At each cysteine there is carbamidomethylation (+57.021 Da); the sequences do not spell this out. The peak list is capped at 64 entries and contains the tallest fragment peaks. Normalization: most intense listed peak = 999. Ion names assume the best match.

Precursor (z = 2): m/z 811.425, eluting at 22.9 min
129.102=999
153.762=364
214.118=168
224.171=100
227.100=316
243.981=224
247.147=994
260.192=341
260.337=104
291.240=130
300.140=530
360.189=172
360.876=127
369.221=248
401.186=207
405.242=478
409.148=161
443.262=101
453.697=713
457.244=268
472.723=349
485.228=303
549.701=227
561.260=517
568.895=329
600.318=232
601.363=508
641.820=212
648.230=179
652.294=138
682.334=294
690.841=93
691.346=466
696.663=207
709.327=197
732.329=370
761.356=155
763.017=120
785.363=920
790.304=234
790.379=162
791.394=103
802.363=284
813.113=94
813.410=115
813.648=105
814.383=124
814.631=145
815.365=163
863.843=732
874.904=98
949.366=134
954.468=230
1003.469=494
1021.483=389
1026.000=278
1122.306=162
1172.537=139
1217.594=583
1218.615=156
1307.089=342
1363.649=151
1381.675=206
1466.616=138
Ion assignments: y2 at 260.192, y6 at 761.356, y8 at 1021.483, y10 at 1217.594, y11^2+ at 690.841, b3 at 405.242, b5 at 601.363, y1-H2O at 129.102, y8-H2O at 1003.469, y11-NH3 at 1363.649, y11-NH3^2+ at 682.334, b2-H2O at 224.171
Best match: KIYPVPYDQEELK
P(correct): 0.90
Lower-ranked matches: none
Chemical formula: C76H116N16O23; Monoisotopic mass: 1620.8399 Da; Matched intensity: 25%; Backbone bonds with an ion: 5 of 12; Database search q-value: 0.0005; Taxon: Homo sapiens; Residues the ladder does not order: K1-I2, P4-V5, P6-Y7, D8-E11, L12-K13

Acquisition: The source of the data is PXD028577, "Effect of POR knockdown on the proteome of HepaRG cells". The origin of the sample is Homo sapiens. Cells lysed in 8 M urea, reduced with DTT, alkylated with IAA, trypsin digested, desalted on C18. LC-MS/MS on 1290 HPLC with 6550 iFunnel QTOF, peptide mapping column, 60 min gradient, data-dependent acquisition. The sample: strain: HepaRG; material: differentiated HepaRG cells; genotype: vector control. The digest was prepared with trypsin. Data were collected on 6550 iFunnel Q-TOF LC/MS.